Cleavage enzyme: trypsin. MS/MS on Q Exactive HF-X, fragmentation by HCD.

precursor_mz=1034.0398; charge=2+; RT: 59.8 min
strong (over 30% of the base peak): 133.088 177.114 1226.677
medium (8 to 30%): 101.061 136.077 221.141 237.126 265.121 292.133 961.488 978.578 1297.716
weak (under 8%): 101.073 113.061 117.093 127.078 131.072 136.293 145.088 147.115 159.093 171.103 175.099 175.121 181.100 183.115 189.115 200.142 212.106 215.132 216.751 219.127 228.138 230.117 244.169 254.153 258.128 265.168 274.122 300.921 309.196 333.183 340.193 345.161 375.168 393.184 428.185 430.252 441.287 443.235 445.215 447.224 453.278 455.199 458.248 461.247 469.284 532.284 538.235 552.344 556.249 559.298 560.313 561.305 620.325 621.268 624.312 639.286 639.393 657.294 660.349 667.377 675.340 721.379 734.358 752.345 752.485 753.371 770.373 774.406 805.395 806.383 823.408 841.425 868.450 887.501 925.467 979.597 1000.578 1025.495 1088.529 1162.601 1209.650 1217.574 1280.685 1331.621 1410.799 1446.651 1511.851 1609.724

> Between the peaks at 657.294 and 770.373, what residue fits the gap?
Here the gap is 113.079, a match for leucine or isoleucine (L/I) with its residue mass of 113.084.

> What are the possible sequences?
{"TYYQTLAPELIVDLNGEK": "highly likely, 90%"}

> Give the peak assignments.
y1 147.115; y3 333.183; y4 447.224; y5 560.313; y6 675.340; y7 774.406; y8 887.501; y9 1000.578; y11 1226.677; y12 1297.716; y13 1410.799; y14 1511.851; b2 265.121; b3 428.185; b4 556.249; b5 657.294; b6 770.373; b7 841.425; y11-NH3 1209.650; y12-NH3 1280.685; b4-H2O 538.235; b5-H2O 639.286; b7-H2O 823.408; b10-H2O 1162.601; a2 237.126; int(PEL) 340.193; int(YQT-H2O) 375.168; int(YQT) 393.184; int(PELI) 453.278; int(YYQ) 455.199; int(PELIV) 552.344; int(PELIVD) 667.377; immonium Q 101.073; immonium Y 136.077

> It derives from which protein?
cysteine synthase (KII88_04975, A0AB35FZ17, Leuconostoc gelidum), residues 151 to 168 (shared; other genes: 1).

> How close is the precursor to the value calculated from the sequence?
Calc. m/z 1034.0359, error +3.8 ppm.

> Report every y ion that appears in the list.
y1, y3, y4, y5, y6, y7, y8, y9, y11, y12, y13 and y14.

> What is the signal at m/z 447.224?
What appears at m/z 447.224 is y4, namely the last 4 residues (NGEK), charge 1+.